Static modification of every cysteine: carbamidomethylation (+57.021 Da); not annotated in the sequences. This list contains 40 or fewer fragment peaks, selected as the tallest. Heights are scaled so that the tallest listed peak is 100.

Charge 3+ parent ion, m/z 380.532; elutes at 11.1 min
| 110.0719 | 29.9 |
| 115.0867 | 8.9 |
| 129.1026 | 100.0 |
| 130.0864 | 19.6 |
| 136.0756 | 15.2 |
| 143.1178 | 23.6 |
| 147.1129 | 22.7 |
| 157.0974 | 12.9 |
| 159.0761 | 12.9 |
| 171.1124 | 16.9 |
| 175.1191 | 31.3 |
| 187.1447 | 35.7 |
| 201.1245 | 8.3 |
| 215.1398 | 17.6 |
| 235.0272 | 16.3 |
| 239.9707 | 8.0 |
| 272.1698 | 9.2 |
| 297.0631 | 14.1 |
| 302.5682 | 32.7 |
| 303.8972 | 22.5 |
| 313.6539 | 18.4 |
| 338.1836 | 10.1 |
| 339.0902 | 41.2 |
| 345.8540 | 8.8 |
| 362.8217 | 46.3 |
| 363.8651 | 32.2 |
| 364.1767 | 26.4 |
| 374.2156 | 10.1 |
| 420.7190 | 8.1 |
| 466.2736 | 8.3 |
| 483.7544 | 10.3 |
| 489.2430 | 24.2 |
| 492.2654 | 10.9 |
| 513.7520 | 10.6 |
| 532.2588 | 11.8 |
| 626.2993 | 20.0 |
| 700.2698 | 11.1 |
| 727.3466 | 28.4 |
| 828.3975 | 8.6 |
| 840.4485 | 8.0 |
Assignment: LGEITHDQAR, near certain, 99%
Modifications: none
Molecular formula: C47H78N16O17
Cleavages seen: 8 of 9
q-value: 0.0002
Labelled peaks:
ion	m/z
y1 +R	175.1191
y3 +QA	374.2156
y4 +D	489.2430
y5 +H	626.2993
y5++	313.6539
y6 +T	727.3466
y6++	364.1767
y7++ +I	420.7190
y9++ +GE	513.7520
b2 +LG	171.1124
a2	143.1178
Imm-H	110.0719

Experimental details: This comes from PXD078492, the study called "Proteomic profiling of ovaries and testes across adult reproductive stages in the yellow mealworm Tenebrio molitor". Organism(s): Tenebrio molitor. The sample: material: ovary; time: 1 days post-eclosion. Enzyme: trypsin. Mass spectrometer Q Exactive HF, fragmentation HCD.